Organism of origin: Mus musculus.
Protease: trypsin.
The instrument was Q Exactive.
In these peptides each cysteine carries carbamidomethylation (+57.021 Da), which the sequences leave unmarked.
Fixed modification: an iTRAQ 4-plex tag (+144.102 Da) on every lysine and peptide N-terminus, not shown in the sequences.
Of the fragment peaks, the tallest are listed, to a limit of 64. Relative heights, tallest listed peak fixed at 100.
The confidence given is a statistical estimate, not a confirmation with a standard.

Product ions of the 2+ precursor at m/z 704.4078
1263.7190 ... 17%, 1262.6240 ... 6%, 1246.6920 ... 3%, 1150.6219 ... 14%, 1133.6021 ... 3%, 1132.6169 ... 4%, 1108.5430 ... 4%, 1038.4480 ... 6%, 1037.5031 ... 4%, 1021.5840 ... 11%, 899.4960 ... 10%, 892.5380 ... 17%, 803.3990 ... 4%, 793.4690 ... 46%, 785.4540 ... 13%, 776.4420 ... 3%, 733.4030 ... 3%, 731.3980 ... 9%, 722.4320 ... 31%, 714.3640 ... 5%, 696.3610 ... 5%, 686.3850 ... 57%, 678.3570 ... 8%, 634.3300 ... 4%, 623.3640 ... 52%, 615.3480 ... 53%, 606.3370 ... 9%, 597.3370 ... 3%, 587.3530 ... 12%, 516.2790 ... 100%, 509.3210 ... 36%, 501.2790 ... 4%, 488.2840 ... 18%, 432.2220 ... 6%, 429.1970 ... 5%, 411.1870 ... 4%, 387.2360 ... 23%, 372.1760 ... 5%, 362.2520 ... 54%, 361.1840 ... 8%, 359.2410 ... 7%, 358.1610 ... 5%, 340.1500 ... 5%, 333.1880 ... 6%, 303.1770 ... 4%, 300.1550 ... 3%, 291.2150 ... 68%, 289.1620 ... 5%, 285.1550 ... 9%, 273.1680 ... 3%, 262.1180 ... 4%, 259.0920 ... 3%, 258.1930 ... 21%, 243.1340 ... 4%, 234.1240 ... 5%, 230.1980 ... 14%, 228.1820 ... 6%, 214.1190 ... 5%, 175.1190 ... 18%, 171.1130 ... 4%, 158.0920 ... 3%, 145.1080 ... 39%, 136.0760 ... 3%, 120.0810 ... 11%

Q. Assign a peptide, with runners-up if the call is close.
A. LEQGVDLFAK 0.95

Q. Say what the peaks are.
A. y1 = 291.2150 | y2 = 362.2520 | whole tag = 145.1080 | y3 = 509.3210 | b2 = 387.2360 | b1 = 258.1930 | a1 = 230.1980 | y9 = 1150.6219 | imm F = 120.0810 | y8 = 1021.5840 | b7 = 899.4960 | QGV internal = 285.1550 | a2 = 359.2410 | y9-H2O = 1132.6169 | y9-NH3 = 1133.6021

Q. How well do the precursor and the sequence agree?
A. Calculated m/z: 704.4079; error: -0.2 ppm.

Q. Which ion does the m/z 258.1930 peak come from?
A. The peak at m/z 258.1930 comes from b1, that is, the first residue (L), charge 1+.